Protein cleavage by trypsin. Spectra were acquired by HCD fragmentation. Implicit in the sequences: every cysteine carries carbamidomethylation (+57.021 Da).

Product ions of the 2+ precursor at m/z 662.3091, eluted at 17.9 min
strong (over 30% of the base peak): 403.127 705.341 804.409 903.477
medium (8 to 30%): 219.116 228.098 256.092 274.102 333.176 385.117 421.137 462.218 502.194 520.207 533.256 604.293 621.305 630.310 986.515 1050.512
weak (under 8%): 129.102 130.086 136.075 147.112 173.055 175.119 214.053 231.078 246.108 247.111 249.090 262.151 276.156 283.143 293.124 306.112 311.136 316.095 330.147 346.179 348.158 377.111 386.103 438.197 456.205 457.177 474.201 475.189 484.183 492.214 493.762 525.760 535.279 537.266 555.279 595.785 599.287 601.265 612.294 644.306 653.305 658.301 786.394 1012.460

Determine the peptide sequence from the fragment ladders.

The uncharged mass of the precursor at m/z 662.3091 (2+) is 1322.604 Da.

y series | from C-terminus | start H2O + H+ (19.018):
y1 147.112: +128.094 = K
y2 276.156: +129.044 = E
y3 333.176: +57.020 = G
y4 462.218: +129.042 = E
y5 533.256: +71.038 = A
y6 604.293: +71.037 = A
y7 705.341: +101.048 = T
y8 804.409: +99.068 = V
y9 903.477: +99.068 = V
y10 1050.512: +147.035 = M(+15.99)
Subtract the last y ion from the whole peptide (MH+): 273.10 = a gap (could be C(+57.02) + L/I, or S + W, in either order)

Series: b; read from: N-terminus; start: a proton (1.007):
b2 173.055: +172.048 = a gap (could be D + G, in either order)
b3 274.102: +101.047 = T
b4 421.137: +147.035 = M(+15.99)
b5 520.207: +99.070 = V

The steps fix [172.048]TM(+15.99)VVTAAEGEK, where a mass stands for residues that they leave open.

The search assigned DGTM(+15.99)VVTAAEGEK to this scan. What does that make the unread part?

172.048 = DG (calculated 172.048)
Whole peptide: calculated 1322.602 Da, measured 1322.604.

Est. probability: 0.99
Annotation: y1-H2O = 129.102; y1-NH3 = 130.086; y1 = 147.112; b2 = 173.055; internal M(+15.99)V-CO = 219.116; internal TM(+15.99)-H2O = 231.078; a3 = 246.108; internal M(+15.99)V = 247.111; internal TM(+15.99) = 249.090; b3-H2O = 256.092; b3 = 274.102; y2 = 276.156; internal GTM(+15.99) = 306.112; internal TM(+15.99)V-H2O = 330.147; y3 = 333.176; internal M(+15.99)VV = 346.179; internal TM(+15.99)V = 348.158; b4-H2O = 403.127; b4 = 421.137; b5-CH4SO = 456.205; y4 = 462.218; a5 = 492.214; y10-CH4SO++ = 493.762; b5-H2O = 502.194; b5 = 520.207; y10++ = 525.760; y5 = 533.256; b6-CH4SO = 555.279; y12-H2O++ = 595.785; b6-H2O = 601.265; y6 = 604.293; parent-CH4SO++ = 630.310; parent-H2O++ = 653.305; y7 = 705.341; y8-H2O = 786.394; y8 = 804.409; y9 = 903.477; y10-CH4SO = 986.515; y10 = 1050.512